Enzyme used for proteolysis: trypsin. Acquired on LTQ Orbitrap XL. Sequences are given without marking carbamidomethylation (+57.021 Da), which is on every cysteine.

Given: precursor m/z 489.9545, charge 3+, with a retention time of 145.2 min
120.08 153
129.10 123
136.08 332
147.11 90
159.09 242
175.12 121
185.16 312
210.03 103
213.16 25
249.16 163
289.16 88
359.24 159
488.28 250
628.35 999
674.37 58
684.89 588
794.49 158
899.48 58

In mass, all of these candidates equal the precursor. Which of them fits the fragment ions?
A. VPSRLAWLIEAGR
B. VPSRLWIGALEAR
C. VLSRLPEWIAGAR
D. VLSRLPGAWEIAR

Candidate D, VLSRLPGAWEIAR.

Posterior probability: 0.99
Fragment annotation: 159.09 Imm-W, 175.12 y1+, 185.16 a2+, 213.16 b2+, 359.24 y3+, 488.28 y4+, 628.35 y11++, 674.37 y5+, 684.89 y12++, 794.49 b8+, 899.48 y8+